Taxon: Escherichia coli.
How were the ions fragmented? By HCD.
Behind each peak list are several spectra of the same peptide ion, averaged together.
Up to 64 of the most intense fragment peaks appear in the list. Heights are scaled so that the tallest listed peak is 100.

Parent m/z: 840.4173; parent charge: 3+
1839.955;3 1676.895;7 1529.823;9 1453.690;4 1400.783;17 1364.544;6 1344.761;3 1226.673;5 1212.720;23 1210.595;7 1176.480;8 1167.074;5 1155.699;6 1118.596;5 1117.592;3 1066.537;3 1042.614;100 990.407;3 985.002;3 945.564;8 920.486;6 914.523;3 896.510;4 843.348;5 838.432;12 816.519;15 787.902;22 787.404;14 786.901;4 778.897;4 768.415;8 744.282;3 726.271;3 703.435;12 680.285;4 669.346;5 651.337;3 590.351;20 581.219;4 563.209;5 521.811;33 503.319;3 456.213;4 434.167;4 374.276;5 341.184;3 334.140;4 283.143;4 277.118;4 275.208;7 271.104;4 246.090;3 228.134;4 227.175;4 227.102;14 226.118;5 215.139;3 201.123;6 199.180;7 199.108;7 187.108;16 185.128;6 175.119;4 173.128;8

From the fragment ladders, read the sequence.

Precursor m/z 840.4173, charge 3+, neutral mass 2518.230 Da.

The y ions, taken from the C-terminus, build up from water plus a proton (19.018):
y2 275.208: +256.190 = perhaps K + K
y3 374.276: +99.068 = V
y4 503.319: +129.043 = E
y5 590.351: +87.032 = S
y6 703.435: +113.084 = L/I
y7 816.519: +113.084 = L/I
y8 945.564: +129.045 = E
y9 1042.614: +97.050 = P
y10 1155.699: +113.085 = L/I
y11 1212.720: +57.021 = G
y13 1400.783: +188.063 = tentatively G + M, or S + T, order unknown
y14 1529.823: +129.040 = E
y15 1676.895: +147.072 = F
y16 1839.955: +163.060 = Y
Intact peptide (MH+) less the final y ion: 679.28 = residues left unassigned

b series, read from the N-terminus, starting from a proton (1.007):
b2 187.108: +186.101 = tentatively S + V, order unknown
b(n) 680.285: +493.177 = residues left unassigned
b(n) 843.348: +163.063 = Y
b(n) 1176.480: +333.132 = tentatively F + W, or M(+15.99) + W, order unknown
b(n) 1364.544: +188.064 = tentatively G + M, or S + T, order unknown

Joining the ladders at b 1176.480 and y 1400.783: 57.02 = G
Joining the ladders at b 1176.480 and y 1212.720: 131.04 = M

From these steps alone: [gap 186.101][gap 493.177]YFEGMGLPELLSEV[gap 256.190]. L is written for L/I.

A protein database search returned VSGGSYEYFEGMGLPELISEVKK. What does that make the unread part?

VS accounts for the 186.101 gap (calc. 186.100).
GGSYE accounts for the 493.177 gap (calc. 493.181).
KK accounts for the 256.190 gap (calc. 256.190).
Total: 2518.230 Da calculated, 2518.230 Da from the precursor.

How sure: 99%
Annotation:
- int. IS-CO, 173.128
- b2, 187.108
- int. PE-CO, 199.108
- int. LI-CO, 199.180
- int. IS, 201.123
- b3-H2O, 226.118
- int. PE, 227.102
- int. LI, 227.175
- int. GMG, 246.090
- y2, 275.208
- int. FE, 277.118
- b4-H2O, 283.143
- int. FEG, 334.140
- y3, 374.276
- y4, 503.319
- y9²⁺, 521.811
- y5, 590.351
- int. PELISE, 669.346
- b7, 680.285
- y6, 703.435
- y7, 816.519
- b8, 843.348
- y16²⁺, 920.486
- y8, 945.564
- y17²⁺, 985.002
- y9, 1042.614
- y18²⁺, 1066.537
- y10, 1155.699
- y21²⁺, 1167.074
- b11, 1176.480
- y22²⁺, 1210.595
- y11, 1212.720
- b13, 1364.544
- y13, 1400.783
- y14, 1529.823
- y15, 1676.895
- y16, 1839.955